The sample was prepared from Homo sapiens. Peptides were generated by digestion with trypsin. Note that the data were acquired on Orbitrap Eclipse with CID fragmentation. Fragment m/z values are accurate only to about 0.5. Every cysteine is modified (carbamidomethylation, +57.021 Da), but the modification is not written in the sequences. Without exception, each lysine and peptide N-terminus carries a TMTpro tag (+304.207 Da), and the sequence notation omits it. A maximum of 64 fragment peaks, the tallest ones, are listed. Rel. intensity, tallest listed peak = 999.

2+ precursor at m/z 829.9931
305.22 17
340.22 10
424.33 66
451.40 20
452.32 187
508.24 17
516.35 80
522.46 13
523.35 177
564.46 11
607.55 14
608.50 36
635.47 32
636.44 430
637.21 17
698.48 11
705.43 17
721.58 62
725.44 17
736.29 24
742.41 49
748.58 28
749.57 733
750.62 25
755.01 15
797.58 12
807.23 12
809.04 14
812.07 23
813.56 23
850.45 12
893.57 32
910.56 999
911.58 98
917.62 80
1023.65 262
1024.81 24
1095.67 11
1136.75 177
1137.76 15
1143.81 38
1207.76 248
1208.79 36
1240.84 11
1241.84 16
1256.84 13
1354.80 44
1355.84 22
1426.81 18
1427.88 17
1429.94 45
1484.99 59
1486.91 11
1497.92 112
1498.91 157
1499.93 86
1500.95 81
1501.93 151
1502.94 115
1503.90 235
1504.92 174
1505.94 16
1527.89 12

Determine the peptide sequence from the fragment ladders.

The neutral mass is 1657.972 Da for the 2+ precursor at m/z 829.9931.

The y-ion series, read from the C-terminus, with a start of 19.018 (water plus a proton):
y? 516.35: +497.33 = an unresolved gap
y? 742.41: +226.06 = tentatively E + P, or L/I + L/I, order unknown
y? 813.56: +71.15 = A
y? 910.56: +97.00 = P
y? 1023.65: +113.09 = L/I
y? 1136.75: +113.10 = L/I
y? 1207.76: +71.01 = A
From the end of the y ladder to the whole peptide (MH+): 451.22 = F with the terminal +304.21

With a proton (1.007) as the starting point, the b ladder from the N-terminus reads:
b1 452.32: +451.31 = F with the terminal +304.21
b2 523.35: +71.03 = A
b3 636.44: +113.09 = L/I
b4 749.57: +113.13 = L/I
b6 917.62: +168.05 = tentatively A + P, order unknown
b8 1143.81: +226.19 = tentatively E + P, or L/I + L/I, order unknown
b9 1256.84: +113.03 = L/I
b10 1355.84: +99.00 = V
b11 1484.99: +129.15 = E
How far from the last b ion to MH+ minus water? 155.98 = R

So far the sequence reads FALLPA<226.19>LVER, with masses in place of the unread parts. Each L may be isoleucine.

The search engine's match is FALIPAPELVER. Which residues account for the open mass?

226.19 = PE (calculated 226.095)
The whole peptide comes to 1657.973 Da, against 1657.972 measured.

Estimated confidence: 99%
Fragment assignments:
424.33,a(1)
452.32,b(1)
516.35,y(4)
523.35,b(2)
608.50,a(3)
636.44,b(3)
721.58,a(4)
742.41,y(6)
749.57,b(4)
750.62,b(4) isotope
813.56,y(7)
893.57,y(8)-17
910.56,y(8)
911.58,y(8) isotope
917.62,b(6)
1023.65,y(9)
1024.81,y(9) isotope
1136.75,y(10)
1137.76,y(10) isotope
1143.81,b(8)
1207.76,y(11)
1208.79,y(11) isotope
1256.84,b(9)
1355.84,b(10)
1484.99,b(11)